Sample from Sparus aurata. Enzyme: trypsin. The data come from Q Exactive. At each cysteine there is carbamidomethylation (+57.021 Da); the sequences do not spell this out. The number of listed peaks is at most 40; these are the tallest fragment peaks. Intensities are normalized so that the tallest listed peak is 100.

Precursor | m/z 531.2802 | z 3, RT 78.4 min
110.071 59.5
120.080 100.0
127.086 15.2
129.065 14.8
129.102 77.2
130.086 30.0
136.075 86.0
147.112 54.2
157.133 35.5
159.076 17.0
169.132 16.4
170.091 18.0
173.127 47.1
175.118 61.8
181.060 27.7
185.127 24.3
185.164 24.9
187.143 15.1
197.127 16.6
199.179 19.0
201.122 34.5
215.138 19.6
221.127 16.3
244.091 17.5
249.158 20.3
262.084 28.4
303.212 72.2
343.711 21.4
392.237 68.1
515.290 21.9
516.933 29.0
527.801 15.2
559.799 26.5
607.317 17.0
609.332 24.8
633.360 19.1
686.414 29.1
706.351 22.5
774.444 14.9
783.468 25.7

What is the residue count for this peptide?
Peptide length = 13 residues.

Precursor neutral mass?
With 1.00728 as the proton mass, (m/z − 1.00728) × 3 = 1590.819 Da.

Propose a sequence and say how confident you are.
#1 NM[Oxidation]LVSLM[Oxidation]QKPDKR 0.99

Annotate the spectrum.
175.118 -> y(1); 262.084 -> b(2); 303.212 -> y(2); 515.290 -> y(4); 527.801 -> y(9)-CH4SO^2+; 559.799 -> y(9)^2+; 609.332 -> y(10)^2+

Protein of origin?
Zgc:136872 (LOC115565930, A0A671WMB8), residues 442 to 454.

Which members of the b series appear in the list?
b2.

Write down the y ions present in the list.
y1, y2, y4, y9 and y10.